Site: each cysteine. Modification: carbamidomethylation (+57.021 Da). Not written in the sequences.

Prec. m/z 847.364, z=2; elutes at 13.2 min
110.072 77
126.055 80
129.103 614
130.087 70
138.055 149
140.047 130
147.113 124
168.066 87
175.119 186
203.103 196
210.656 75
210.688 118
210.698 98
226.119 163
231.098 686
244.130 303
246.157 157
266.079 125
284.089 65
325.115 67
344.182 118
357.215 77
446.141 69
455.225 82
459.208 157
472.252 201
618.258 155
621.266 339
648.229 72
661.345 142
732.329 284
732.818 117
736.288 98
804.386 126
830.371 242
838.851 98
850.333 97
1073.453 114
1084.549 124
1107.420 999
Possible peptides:
1. TELDKPCGGN[+0.9840]GQCEK | 0.99
Modifications: deamidation on N10
Bonds covered: 8 of 14
From protein: Integrin beta (LOC116295643, A0A6P8I3A9)
Position in protein: 179-193
Residues whose order the peaks leave open: T1-E2, P6-C7, G11-E14
Peak labels: 129.103 = y(1)-H2O | 130.087 = y(1)-NH3 | 147.113 = y(1) | 203.103 = a(2) | 231.098 = b(2) | 244.130 = internal-DK | 344.182 = b(3) | 357.215 = internal-LDK | 459.208 = b(4) | 618.258 = y(11)²⁺ | 621.266 = y(5) | 736.288 = y(6) | 838.851 = p-NH3²⁺ | 850.333 = y(8) | 1073.453 = b(10) | 1107.420 = y(10)

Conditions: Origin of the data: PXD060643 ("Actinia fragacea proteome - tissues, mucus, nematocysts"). The sample was sourced from Actinia fragacea. Sample details: extract: SDT buffer protein extract, trypsin digest. The proteins had been digested by trypsin. The measurements used Q Exactive HF as the mass spectrometer and HCD for fragmentation.